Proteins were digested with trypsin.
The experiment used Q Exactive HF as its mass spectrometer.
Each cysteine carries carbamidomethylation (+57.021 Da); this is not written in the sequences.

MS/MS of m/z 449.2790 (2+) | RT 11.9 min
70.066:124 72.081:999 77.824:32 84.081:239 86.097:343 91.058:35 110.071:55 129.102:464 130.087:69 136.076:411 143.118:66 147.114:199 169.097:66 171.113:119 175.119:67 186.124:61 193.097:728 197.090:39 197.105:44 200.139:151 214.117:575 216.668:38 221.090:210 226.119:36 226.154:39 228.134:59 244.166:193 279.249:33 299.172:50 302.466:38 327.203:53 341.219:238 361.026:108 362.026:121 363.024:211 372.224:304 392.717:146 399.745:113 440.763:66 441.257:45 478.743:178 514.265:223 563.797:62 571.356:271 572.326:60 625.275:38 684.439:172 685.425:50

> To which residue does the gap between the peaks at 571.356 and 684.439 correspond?
Spacing 113.083 -> leucine or isoleucine (L/I), residue mass 113.084.

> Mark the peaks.
immonium V: 72.08
b2: 214.12
y1-H2O: 129.10
immonium L/I: 86.10
y3: 372.22
y5: 571.36
immonium K-NH3: 84.08
y1: 147.11
y6: 684.44
internal AK: 200.14
immonium P: 70.07
y7++: 399.75
y1-NH3: 130.09
p-NH3++: 440.76
a2: 186.12
internal NI: 228.13
b3: 327.20
internal NIA: 299.17
b2-NH3: 197.09
internal KP: 226.15
internal PQ: 226.12

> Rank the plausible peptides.
VNIAKPQK
ID confidence: very strong

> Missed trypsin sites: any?
Zero missed sites.

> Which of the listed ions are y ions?
y1, y3, y5, y6 and y7.